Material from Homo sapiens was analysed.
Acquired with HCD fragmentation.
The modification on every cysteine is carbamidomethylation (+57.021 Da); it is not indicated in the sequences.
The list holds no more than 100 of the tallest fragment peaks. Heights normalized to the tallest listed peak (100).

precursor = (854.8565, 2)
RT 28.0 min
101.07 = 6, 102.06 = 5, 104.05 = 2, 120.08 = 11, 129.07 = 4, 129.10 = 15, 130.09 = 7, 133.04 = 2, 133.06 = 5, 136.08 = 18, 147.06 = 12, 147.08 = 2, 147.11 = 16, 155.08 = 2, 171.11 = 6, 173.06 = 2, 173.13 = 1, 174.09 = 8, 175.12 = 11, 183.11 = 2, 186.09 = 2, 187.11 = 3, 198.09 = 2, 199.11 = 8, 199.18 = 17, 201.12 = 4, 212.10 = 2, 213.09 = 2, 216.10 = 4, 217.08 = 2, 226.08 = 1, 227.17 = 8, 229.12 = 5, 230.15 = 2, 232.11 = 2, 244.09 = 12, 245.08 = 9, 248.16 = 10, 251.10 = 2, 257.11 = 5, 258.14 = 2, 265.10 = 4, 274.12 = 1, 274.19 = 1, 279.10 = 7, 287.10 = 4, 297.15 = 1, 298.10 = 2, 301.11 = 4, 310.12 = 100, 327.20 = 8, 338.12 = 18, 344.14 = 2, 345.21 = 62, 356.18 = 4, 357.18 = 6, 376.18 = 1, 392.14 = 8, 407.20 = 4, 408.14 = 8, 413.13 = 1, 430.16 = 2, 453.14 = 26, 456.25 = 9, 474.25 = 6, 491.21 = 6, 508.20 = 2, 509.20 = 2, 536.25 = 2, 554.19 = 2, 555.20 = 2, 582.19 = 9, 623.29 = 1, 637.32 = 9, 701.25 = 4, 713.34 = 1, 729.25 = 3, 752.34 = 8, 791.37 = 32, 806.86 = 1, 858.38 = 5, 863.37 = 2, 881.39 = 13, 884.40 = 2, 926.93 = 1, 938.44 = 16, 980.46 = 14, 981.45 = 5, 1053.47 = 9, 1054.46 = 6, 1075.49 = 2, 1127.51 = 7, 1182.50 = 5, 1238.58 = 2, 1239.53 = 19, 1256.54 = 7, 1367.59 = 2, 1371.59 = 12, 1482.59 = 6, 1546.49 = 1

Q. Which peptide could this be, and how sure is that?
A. (carb)-MYDEFVEDYEPTK (99%)

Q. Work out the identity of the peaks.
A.
m/z 310.12: a2
m/z 345.21: y3
m/z 453.14: b3
m/z 1239.53: y10-17
m/z 136.08: imm. Y
m/z 338.12: b2
m/z 147.11: y1
m/z 129.10: y1-18
m/z 980.46: y8
m/z 881.39: y7
m/z 1371.59: y11
m/z 147.06: a1
m/z 120.08: imm. F
m/z 248.16: y2
m/z 637.32: y5
m/z 245.08: DE internal
m/z 456.25: y4-18
m/z 582.19: b4
m/z 392.14: DEF internal
m/z 408.14: YDE internal
m/z 752.34: y6
m/z 199.11: PT internal
m/z 327.20: y3-18
m/z 130.09: y1-17
m/z 279.10: YD internal
m/z 171.11: PT-28 internal
m/z 474.25: y4
m/z 491.21: DEFV internal
m/z 102.06: imm. E
m/z 229.12: VE internal
m/z 201.12: VE-28 internal
m/z 729.25: b5
m/z 230.15: y2-18
m/z 217.08: DE-28 internal
m/z 554.19: a4
m/z 104.05: imm. M
m/z 251.10: YD-28 internal
m/z 344.14: VED internal
m/z 863.37: y7-18
m/z 376.18: EFV internal